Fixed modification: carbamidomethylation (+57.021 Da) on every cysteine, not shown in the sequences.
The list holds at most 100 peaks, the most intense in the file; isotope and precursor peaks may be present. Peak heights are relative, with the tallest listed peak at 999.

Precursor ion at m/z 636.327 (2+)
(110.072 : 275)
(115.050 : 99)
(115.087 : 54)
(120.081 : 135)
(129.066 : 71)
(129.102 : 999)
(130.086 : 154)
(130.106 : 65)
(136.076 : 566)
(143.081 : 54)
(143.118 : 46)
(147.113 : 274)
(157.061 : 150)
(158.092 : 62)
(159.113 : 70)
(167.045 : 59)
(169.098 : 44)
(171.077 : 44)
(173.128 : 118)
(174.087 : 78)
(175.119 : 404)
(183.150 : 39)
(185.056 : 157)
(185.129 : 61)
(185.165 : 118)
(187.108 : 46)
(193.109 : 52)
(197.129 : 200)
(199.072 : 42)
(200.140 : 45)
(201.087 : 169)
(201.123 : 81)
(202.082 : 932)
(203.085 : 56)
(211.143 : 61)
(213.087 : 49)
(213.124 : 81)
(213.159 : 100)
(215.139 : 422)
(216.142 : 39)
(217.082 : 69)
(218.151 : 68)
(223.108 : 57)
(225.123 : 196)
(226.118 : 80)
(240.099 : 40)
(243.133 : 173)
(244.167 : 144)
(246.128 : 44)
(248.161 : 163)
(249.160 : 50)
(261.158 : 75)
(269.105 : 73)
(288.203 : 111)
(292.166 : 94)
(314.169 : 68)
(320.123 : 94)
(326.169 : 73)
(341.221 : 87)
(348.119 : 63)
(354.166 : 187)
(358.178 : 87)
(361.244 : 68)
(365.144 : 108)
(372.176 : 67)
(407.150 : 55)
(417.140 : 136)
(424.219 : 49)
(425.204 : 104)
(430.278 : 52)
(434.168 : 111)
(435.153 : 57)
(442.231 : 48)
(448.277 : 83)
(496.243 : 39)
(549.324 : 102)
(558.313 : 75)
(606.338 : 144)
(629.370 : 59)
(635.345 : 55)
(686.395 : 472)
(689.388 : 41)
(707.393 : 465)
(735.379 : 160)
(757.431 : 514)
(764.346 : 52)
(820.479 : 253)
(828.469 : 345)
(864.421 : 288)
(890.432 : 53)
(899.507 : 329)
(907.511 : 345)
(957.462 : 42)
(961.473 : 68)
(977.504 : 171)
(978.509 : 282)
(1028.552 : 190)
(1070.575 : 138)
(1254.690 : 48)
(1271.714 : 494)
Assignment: SNYSIASTSLTK 99%
Mods: none; Explained intensity: 36%; Bond coverage: 9 of 11; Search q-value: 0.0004; Order not fixed by the main ion series: S1-N2, A6-S7
Peak annotations: [(129.102, "y1-18"), (130.086, "y1-17"), (130.106, "y1-18 iso1"), (136.076, "Y immonium"), (147.113, "y1"), (174.087, "a2"), (185.056, "b2-17"), (202.082, "b2"), (203.085, "b2 iso1"), (248.161, "y2"), (348.119, "b3-17"), (361.244, "y3"), (365.144, "b3"), (434.168, "b4-18"), (435.153, "b4-17"), (448.277, "y4"), (549.324, "y5"), (689.388, "y7-18"), (707.393, "y7"), (820.479, "y8"), (907.511, "y9"), (1070.575, "y10")]

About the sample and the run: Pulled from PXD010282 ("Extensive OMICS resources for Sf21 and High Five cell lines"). Species in the dataset: Spodoptera frugiperda and Trichoplusia ni. Conditions of this sample: strain: Sf21; material: cells; extract: tryptic peptides, high pH reversed-phase prefractionated; method: MaxQuant Andromeda peak list, HCD FTMS. Proteolysis: trypsin. Peaks come from MaxQuant's processed lists, in which most multiply charged fragments are given as 1+.